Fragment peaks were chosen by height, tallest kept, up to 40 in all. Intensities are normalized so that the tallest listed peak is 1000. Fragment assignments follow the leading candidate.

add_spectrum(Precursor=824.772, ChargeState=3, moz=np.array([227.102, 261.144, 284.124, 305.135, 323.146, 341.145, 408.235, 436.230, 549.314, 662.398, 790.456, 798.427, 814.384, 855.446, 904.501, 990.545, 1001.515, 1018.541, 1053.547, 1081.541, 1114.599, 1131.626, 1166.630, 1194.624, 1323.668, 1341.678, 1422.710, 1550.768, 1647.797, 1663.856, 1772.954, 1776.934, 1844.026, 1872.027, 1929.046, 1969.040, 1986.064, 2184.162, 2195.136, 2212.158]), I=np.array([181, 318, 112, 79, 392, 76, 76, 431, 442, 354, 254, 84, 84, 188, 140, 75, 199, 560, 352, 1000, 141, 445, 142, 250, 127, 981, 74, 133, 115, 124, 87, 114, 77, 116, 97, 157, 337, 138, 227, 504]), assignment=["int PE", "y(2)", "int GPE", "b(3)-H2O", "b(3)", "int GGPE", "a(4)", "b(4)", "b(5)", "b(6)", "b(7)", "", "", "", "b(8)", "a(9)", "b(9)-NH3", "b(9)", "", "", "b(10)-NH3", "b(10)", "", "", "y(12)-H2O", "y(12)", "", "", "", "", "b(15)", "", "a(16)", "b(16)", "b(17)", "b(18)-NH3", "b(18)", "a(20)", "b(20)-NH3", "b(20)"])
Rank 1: ANHLLLQNNLPAVRW[Dioxidation]VGGPEIE (80%)
Precursor neutral mass: 2471.294 Da

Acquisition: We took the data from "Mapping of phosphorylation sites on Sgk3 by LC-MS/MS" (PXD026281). The sample comes from Homo sapiens. Sample conditions: strain: HEK 293T cells (expression host); material: purified recombinant Sgk3 protein; extract: GluC digest. Enzymatic digestion was performed using Glu-C. Spectrometer: Q Exactive. Charge deconvolution was applied to those fragments whose charge was readable.